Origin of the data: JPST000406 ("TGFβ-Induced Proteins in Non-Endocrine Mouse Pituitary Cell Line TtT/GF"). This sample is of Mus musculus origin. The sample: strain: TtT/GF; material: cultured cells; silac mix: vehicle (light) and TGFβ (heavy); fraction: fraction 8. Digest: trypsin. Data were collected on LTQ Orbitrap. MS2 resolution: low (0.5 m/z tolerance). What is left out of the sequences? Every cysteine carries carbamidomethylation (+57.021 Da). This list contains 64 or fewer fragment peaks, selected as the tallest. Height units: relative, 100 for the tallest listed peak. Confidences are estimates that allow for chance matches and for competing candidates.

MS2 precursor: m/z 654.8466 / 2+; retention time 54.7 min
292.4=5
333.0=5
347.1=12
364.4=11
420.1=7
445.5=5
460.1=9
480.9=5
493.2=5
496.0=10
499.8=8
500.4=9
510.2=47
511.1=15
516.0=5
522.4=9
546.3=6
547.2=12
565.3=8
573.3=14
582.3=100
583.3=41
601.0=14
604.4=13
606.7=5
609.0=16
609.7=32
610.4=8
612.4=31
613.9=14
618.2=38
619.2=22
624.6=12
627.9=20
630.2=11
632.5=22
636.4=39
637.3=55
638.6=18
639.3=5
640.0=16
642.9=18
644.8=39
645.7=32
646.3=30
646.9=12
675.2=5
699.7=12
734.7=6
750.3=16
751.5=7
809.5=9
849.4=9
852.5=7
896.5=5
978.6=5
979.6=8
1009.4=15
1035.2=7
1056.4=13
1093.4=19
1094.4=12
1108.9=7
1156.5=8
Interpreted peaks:
  500.4 y4
  637.3 y5
  750.3 y6
  849.4 y7
  978.6 y8
  1093.4 y9
  547.2 y9 2+
  604.4 y10 2+
  460.1 b4
  896.5 b8
  1009.4 b9
  1156.5 b10
  480.9 y8-H2O 2+
  751.5 y6 iso1
  1094.4 y9 iso1
Best match: TNDEVIHSIFK[Label:13C(6)], probability 99%
Molecular formula: C52[13C]6H91N15O19; Calculated monoisotopic mass: 1307.6817 Da; Mass error: -2.3 ppm; Explained intensity: 19%; Backbone bonds with an ion: 10 of 10; From protein: Transportin-3 (Tnpo3, Q6P2B1); Protein's organism: Mus musculus; Precursor neutral mass: 1307.679 Da; Order not fixed by the main ion series: none